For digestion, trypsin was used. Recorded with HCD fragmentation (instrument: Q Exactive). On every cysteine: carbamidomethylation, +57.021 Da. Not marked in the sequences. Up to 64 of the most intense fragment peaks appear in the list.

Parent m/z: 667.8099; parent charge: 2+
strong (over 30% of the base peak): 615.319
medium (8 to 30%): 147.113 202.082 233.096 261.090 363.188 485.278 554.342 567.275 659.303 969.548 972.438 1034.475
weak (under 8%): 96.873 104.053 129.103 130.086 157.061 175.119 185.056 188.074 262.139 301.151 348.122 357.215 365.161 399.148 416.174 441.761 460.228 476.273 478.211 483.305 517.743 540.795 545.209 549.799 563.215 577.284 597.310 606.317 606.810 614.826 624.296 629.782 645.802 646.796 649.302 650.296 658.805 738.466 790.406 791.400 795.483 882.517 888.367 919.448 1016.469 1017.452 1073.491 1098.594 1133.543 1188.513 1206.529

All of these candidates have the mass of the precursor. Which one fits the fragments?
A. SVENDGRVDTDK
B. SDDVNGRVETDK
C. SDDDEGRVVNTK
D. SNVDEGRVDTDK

D, namely SNVDEGRVDTDK.

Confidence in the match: 0.90
Peak annotations: 129.103 y1-H2O | 130.086 y1-NH3 | 147.113 y1 | 185.056 b2-NH3 | 202.082 b2 | 262.139 y2 | 301.151 b3 | 363.188 y3 | 399.148 b4-NH3 | 416.174 b4 | 460.228 y8++ | 478.211 y4 | 517.743 y9++ | 567.275 y10++ | 577.284 y5 | 624.296 y11++ | 658.805 precursor-H2O++ | 659.303 precursor-NH3++ | 790.406 y7 | 919.448 y8 | 972.438 b9 | 1016.469 y9-H2O | 1017.452 y9-NH3 | 1034.475 y9 | 1073.491 b10 | 1133.543 y10 | 1188.513 b11